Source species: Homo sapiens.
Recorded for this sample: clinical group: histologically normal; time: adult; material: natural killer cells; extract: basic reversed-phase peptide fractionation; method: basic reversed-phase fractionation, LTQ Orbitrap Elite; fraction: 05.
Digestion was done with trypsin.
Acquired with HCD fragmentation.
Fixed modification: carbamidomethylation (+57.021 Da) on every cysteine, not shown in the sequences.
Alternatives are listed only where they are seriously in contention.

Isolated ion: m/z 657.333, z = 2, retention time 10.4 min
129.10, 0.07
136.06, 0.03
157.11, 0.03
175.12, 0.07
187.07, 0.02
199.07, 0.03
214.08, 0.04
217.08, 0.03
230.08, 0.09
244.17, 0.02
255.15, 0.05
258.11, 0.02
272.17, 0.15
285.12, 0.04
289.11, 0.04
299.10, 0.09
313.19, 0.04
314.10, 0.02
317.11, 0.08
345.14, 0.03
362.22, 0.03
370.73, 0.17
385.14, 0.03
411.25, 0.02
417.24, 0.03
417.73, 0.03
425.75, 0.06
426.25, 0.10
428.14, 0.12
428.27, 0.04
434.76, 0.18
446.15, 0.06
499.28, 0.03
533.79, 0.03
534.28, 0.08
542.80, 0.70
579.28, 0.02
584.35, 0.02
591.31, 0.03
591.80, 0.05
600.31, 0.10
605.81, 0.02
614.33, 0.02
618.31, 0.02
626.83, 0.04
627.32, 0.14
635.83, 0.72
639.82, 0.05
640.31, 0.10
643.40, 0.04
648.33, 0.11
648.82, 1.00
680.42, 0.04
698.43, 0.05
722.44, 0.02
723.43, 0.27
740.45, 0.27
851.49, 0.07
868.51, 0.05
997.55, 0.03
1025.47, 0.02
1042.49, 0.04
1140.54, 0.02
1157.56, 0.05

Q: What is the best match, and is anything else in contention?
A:
1) [Carbamyl]-ADSEQPSKRPR	very strong

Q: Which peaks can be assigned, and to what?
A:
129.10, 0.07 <unknown>
136.06, 0.03 <unknown>
157.11, 0.03 <y1-18>
175.12, 0.07 <y1>
187.07, 0.02 <unknown>
199.07, 0.03 <internal SE-18>
214.08, 0.04 <unknown>
217.08, 0.03 <internal SE>
230.08, 0.09 <b2>
244.17, 0.02 <unknown>
255.15, 0.05 <y2-17>
258.11, 0.02 <internal EQ>
272.17, 0.15 <y2>
285.12, 0.04 <unknown>
289.11, 0.04 <a3>
299.10, 0.09 <b3-18>
313.19, 0.04 <internal PSK>
314.10, 0.02 <unknown>
317.11, 0.08 <b3>
345.14, 0.03 <internal SEQ>
362.22, 0.03 <y6-17^2+>
370.73, 0.17 <y6^2+>
385.14, 0.03 <unknown>
411.25, 0.02 <y3-17>
417.24, 0.03 <unknown>
417.73, 0.03 <unknown>
425.75, 0.06 <y7-18^2+>
426.25, 0.10 <y7-17^2+>
428.14, 0.12 <b4-18>
428.27, 0.04 <y3>
434.76, 0.18 <y7^2+>
446.15, 0.06 <b4>
499.28, 0.03 <y8^2+>
533.79, 0.03 <y9-18^2+>
534.28, 0.08 <y9-17^2+>
542.80, 0.70 <y9^2+>
579.28, 0.02 <unknown>
584.35, 0.02 <unknown>
591.31, 0.03 <y10-18^2+>
591.80, 0.05 <y10-17^2+>
600.31, 0.10 <y10^2+>
605.81, 0.02 <unknown>
614.33, 0.02 <unknown>
618.31, 0.02 <unknown>
626.83, 0.04 <unknown>
627.32, 0.14 <unknown>
635.83, 0.72 <unknown>
639.82, 0.05 <unknown>
640.31, 0.10 <unknown>
643.40, 0.04 <y5>
648.33, 0.11 <precursor-18^2+>
648.82, 1.00 <precursor-17^2+>
680.42, 0.04 <unknown>
698.43, 0.05 <unknown>
722.44, 0.02 <y6-18>
723.43, 0.27 <y6-17>
740.45, 0.27 <y6>
851.49, 0.07 <y7-17>
868.51, 0.05 <y7>
997.55, 0.03 <y8>
1025.47, 0.02 <b9-17>
1042.49, 0.04 <b9>
1140.54, 0.02 <unknown>
1157.56, 0.05 <unknown>

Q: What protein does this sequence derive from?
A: Deoxynucleoside triphosphate triphosphohydrolase SAMHD1 (SAMHD1, Q9Y3Z3), residues 4 to 14.

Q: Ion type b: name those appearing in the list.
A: b2, b3, b4 and b9.